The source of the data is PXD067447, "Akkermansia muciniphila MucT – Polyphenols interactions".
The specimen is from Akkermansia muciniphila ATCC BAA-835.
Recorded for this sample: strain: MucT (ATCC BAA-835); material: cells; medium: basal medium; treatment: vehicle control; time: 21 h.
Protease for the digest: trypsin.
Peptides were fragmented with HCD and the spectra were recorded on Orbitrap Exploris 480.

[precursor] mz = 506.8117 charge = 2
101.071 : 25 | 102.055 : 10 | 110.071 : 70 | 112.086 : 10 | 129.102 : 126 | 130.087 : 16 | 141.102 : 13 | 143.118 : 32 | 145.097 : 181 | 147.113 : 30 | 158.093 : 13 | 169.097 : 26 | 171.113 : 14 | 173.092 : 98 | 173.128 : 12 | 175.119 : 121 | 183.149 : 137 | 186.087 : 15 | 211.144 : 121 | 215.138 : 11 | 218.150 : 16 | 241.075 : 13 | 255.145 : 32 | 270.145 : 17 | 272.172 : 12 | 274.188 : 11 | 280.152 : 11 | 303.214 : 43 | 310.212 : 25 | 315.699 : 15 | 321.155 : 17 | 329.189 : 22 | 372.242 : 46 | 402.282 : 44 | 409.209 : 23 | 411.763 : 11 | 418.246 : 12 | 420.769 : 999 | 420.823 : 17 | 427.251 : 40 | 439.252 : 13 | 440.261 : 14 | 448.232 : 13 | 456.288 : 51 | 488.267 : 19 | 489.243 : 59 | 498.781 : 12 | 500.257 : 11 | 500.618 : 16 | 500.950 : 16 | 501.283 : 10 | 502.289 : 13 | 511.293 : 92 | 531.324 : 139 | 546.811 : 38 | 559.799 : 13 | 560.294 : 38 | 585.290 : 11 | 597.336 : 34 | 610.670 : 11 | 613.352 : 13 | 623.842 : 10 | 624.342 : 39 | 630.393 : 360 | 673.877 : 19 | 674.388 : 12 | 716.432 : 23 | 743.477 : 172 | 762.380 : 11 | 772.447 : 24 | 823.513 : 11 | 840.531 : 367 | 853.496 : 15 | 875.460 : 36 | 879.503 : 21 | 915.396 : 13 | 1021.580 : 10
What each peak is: 175.119 [y1 +R], 274.188 [y2 +V], 402.282 [y3 +K], 531.324 [y4 +E], 630.393 [y5 +V], 315.699 [y5++], 743.477 [y6 +L], 372.242 [y6++], 840.531 [y7 +P], 420.769 [y7++], 456.288 [y8++ +A], 173.092 [b2 +TA], 270.145 [b3 +P], 158.093 [y1-NH3], 411.763 [y7-H2O++], 145.097 [a2], 141.102 [internal AP-CO], 169.097 [internal AP], 183.149 [internal PL-CO], 211.144 [internal PL], 310.212 [internal PLV], 439.252 [internal PLVE], 102.055 [Imm-E], 112.086 [Imm-R-NH3]
Assignment: TAPLVEKVR
Reliability: 99%
Alternative assignments: none
Molecular formula: C45H81N13O13 | Monoisotopic mass: 1011.6077 Da | Intensity explained: 70% | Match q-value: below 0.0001 | Protein match: Aspartyl/glutamyl-tRNA(Asn/Gln) amidotransferase subunit B (gatB, B2UMA7) | Location: 294-302 | Neutral mass: 1011.609 Da | Order taken from the database: none